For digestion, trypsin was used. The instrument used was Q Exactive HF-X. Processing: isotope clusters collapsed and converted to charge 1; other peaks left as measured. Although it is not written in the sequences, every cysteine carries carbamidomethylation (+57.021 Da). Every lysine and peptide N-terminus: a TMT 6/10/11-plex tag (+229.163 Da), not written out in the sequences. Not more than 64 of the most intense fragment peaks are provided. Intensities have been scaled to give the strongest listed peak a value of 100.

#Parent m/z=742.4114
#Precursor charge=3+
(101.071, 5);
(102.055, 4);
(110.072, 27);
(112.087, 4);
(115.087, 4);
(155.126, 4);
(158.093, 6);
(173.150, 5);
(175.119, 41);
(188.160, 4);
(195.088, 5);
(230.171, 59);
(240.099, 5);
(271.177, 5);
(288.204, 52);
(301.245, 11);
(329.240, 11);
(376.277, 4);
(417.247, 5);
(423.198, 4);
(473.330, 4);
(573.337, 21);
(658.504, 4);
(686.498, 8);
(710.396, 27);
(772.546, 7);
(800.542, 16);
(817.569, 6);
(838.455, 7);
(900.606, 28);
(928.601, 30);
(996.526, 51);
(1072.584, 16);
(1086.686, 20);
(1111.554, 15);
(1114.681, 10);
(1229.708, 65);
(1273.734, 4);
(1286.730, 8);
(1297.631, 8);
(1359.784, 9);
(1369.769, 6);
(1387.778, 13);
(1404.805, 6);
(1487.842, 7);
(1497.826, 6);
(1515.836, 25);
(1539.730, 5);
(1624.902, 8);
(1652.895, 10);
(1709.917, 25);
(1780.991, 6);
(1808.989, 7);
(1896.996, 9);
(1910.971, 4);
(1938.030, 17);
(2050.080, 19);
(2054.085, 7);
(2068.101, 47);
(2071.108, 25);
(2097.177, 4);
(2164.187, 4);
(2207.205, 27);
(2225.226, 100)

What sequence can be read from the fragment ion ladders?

Precursor m/z = 742.4114, charge = 3+, neutral mass = 2224.212 Da.

y series from the C-terminal end, starting value H2O + H+ (19.018):
y1 175.119: +156.101 = R
y2 288.204: +113.085 = L/I
y3 417.247: +129.043 = E
y 573.337: +156.090 = a gap that may be R, or G + V (this step gives no order)
y 710.396: +137.059 = H
y 838.455: +128.059 = Q
y 996.526: +158.071 = a gap that may be A + S, or G + T (this step gives no order)
y 1111.554: +115.028 = D
y 1297.631: +186.077 = W
y 1539.730: +242.099 = a gap that may be N + Q (this step gives no order)
y 1896.996: +357.266 = K(+229.16)
Remainder from the last y ion to MH+: 328.22 = V with the terminal +229.16

b series from the N-terminal end, starting value H+ (1.007):
b1 329.240: +328.233 = V with the terminal +229.16
b2 686.498: +357.258 = K(+229.16)
b3 800.542: +114.044 = N
b4 928.601: +128.059 = Q
b5 1114.681: +186.080 = W
b6 1229.708: +115.027 = D
b7 1286.730: +57.022 = G
b8 1387.778: +101.048 = T
b9 1515.836: +128.058 = Q
b10 1652.895: +137.059 = H
b11 1709.917: +57.022 = G
b12 1808.989: +99.072 = V
b13 1938.030: +129.041 = E
What remains between the final b ion and the whole peptide (MH+, less water)? 269.18 = a gap that may be L/I + R (this step gives no order)

Record: peptide VKNQWDGTQHGVELR, matched; mass 2224.212 Da, calculated. The mass differences alone cannot distinguish L from I.

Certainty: 99%
Labelled peaks: y1 175.119, y2 288.204, y3 417.247, y5 573.337, y6 710.396, y7 838.455, y9 996.526, y10 1111.554, y11 1297.631, y13 1539.730, y14 1896.996, b1 329.240, b2 686.498, b3 800.542, b4 928.601, b5 1114.681, b6 1229.708, b7 1286.730, b8 1387.778, b9 1515.836, b10 1652.895, b11 1709.917, b12 1808.989, b13 1938.030, y1-NH3 158.093, y2-NH3 271.177, b8-H2O 1369.769, b9-H2O 1497.826, a1 301.245, a2 658.504, a3 772.546, a4 900.606, a5 1086.686, a8 1359.784, a9 1487.842, a10 1624.902, a12 1780.991, parent 2225.226, internal HG 195.088, internal HGVE 423.198, imm(Q) 101.071, imm(E) 102.055, imm(H) 110.072, imm(R-NH3) 112.087, tag ion 230.171